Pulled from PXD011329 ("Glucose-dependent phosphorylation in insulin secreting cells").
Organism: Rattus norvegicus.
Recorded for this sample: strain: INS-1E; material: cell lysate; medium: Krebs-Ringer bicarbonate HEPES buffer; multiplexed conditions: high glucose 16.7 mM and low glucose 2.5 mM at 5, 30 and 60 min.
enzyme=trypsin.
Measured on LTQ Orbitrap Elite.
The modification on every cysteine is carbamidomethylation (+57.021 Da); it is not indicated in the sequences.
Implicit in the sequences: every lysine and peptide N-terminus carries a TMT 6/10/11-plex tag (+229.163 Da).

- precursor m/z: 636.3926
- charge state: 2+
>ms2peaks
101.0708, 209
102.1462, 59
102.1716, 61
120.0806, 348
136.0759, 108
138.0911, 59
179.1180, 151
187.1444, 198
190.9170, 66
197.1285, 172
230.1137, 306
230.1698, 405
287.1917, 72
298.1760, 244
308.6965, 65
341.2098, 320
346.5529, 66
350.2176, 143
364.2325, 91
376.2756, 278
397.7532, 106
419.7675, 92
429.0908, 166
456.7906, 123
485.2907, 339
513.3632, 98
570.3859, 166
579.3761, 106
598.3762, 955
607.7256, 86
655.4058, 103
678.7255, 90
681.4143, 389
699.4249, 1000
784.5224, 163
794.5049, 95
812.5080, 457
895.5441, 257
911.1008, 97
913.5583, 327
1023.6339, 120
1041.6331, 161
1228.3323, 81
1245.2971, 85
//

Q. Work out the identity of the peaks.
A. Imm-Q 101.07; int TQ 230.11; whole tag 230.17; b1 287.19; b3 485.29; b4 598.38; b5-18 681.41; b5 699.42; b6-18 794.50; b6 812.51; b7-18 895.54; b7 913.56

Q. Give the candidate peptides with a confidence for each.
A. GPTITLTQIV
Probability correct: 0.99